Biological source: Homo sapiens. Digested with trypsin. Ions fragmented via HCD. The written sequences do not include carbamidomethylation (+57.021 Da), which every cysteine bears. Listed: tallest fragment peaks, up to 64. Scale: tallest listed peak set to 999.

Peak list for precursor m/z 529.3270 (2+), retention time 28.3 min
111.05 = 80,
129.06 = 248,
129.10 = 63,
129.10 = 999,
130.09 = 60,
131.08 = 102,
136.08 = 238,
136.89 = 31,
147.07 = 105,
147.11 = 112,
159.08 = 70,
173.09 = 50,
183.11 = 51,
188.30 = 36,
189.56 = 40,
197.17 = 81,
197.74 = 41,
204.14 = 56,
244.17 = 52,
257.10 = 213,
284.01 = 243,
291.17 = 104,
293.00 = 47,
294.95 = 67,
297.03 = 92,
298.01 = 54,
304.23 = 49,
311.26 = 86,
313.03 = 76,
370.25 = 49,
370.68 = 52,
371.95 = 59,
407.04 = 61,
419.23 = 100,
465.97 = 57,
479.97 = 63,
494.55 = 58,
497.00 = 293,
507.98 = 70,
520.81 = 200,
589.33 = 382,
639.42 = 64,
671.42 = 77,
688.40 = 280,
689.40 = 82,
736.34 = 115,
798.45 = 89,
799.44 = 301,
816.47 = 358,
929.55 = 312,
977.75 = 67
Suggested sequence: KIQVGLGASGK
Chance of being right: 0.99
Modifications: none
Precursor mass error: +9.7 ppm
Intensity explained: 51%
Bonds covered: 8 of 10
Protein's organism: Homo sapiens
Observed mass: 1056.639 Da
Residues whose order the peaks leave open: G5-L6, G7-A8
Fragment assignments: 129.10 y1-18, 130.09 y1-17, 147.11 y1, 204.14 y2, 291.17 y3, 370.25 b3, 419.23 y5, 520.81 parent-17^2+, 589.33 y7, 639.42 b6, 688.40 y8, 798.45 y9-18, 799.44 y9-17, 816.47 y9, 929.55 y10